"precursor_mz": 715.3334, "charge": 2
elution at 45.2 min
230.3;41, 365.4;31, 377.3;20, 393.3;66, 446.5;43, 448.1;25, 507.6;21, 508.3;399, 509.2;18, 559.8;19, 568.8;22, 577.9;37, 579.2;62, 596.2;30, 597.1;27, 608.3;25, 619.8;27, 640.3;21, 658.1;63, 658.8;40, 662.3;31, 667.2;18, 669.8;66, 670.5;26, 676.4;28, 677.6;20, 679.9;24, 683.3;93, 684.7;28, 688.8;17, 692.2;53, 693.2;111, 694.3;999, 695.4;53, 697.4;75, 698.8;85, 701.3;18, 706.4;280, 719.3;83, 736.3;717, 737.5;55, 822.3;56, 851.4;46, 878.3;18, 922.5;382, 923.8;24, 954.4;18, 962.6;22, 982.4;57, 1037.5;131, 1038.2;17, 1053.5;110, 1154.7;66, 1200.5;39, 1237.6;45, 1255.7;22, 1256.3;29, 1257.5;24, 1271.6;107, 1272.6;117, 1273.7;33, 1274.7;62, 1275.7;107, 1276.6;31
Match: [+229.1629]-YDADQC[+57.0215]ATTR (confidence 99%)
Mods: a TMT 6/10/11-plex tag on the N-terminus and carbamidomethylation on C6 | Chemical formula: C55[13C]4H93N16[15N]O22S | Calculated mass: 1428.6506 Da | Error: +1.1 ppm | Intensity explained: 68% | Backbone bonds with an ion: 9 of 9 | Neutral mass: 1428.652 Da | Stretches of unproven order: none
Fragment ions:
y3: 377.3
b1: 393.3
y4: 448.1
b2: 508.3
b2 M+1: 509.2
b3: 579.2
y5: 608.3
b4-H2O: 676.4
b4: 694.3
b4 M+1: 695.4
p-H2O²⁺: 706.4
y6-NH3: 719.3
y6: 736.3
y6 M+1: 737.5
b5: 822.3
y7: 851.4
y8: 922.5
b6: 982.4
y9: 1037.5
b7: 1053.5
b8: 1154.7
b9-H2O: 1237.6
b9: 1255.7

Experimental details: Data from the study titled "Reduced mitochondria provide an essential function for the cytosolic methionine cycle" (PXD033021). The sample derives from Paratrimastix pyriformis. Conditions of this sample: material: cells; tmt channels: differential centrifugation subcellular fractions (LOPIT). Enzymatic digestion was performed using trypsin. For these measurements the instrument was Orbitrap Fusion and fragmentation was done by CID. Fragments were measured at unit resolution, so match them within 0.5 m/z.